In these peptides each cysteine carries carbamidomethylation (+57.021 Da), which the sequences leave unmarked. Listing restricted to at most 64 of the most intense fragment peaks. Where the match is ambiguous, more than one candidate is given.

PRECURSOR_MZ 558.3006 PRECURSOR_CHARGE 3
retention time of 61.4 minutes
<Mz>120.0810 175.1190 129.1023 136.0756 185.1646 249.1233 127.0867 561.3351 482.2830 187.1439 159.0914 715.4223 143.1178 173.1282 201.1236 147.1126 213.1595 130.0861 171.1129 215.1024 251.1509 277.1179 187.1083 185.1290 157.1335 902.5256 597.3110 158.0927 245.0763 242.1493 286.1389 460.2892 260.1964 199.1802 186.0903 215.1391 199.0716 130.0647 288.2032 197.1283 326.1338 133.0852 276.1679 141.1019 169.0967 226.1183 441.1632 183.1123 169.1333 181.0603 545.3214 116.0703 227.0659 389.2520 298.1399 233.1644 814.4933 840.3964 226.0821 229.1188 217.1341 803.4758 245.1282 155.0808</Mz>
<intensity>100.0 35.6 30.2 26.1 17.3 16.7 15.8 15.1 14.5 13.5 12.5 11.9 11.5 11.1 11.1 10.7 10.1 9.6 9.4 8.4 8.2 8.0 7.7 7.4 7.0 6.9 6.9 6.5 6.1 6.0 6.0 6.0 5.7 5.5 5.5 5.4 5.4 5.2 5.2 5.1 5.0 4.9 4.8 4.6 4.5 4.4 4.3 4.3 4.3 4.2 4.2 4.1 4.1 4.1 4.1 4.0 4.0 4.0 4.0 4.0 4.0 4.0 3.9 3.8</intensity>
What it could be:
1. EDVDVAVAAAK[+43.0058]TALTR (prob. 0.40)
2. another sequence or form (prob. 0.60)
Marked peaks:
mz,ion
158.0927,y1-NH3
175.1190,y1
227.0659,b2-H2O
245.0763,b2
276.1679,y2
326.1338,b3-H2O
389.2520,y3
441.1632,b4-H2O
460.2892,y4
561.3351,y5
803.4758,y7

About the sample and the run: Protein digestion was performed with trypsin. Precursors were fragmented using HCD.